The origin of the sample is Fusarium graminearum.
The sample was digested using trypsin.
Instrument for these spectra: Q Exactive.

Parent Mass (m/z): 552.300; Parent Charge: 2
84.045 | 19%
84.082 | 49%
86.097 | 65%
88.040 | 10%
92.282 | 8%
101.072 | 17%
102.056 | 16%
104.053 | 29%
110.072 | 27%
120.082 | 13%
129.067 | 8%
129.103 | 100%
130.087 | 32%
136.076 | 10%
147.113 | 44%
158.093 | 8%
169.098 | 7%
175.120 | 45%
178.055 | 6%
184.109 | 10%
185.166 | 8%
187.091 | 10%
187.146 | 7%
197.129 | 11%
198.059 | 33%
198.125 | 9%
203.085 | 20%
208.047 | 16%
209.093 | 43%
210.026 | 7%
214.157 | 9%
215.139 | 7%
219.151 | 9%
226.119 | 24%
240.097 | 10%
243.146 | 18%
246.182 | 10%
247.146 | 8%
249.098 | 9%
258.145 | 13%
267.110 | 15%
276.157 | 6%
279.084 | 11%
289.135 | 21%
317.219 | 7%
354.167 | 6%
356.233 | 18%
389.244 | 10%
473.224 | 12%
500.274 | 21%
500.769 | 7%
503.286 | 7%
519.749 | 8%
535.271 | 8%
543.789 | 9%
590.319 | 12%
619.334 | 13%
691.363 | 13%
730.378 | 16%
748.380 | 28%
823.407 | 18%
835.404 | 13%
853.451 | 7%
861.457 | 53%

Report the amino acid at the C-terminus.
Lysine (K)

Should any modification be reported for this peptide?
No modification to report.

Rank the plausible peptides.
- NKIETELEK: 99%

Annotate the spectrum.
84.05 → immonium E-18
84.08 → immonium K-17
86.10 → immonium L/I
102.06 → immonium E
129.10 → y1-18
130.09 → y1-17
147.11 → y1
226.12 → b2-17
243.15 → b2
258.15 → y2-18
276.16 → y2
356.23 → b3
389.24 → y3
473.22 → internal IETE
500.27 → y4-18
543.79 → precursor-17^2+
619.33 → y5
730.38 → y6-18
748.38 → y6
861.46 → y7
Likely co-fragmented peptide: MM(ox)MTSGEAVK, charge 2, m/z 550.74; its peaks: y2 246.18, b2 279.08, y3 317.22, y5 503.29, y6 590.32, y7 691.36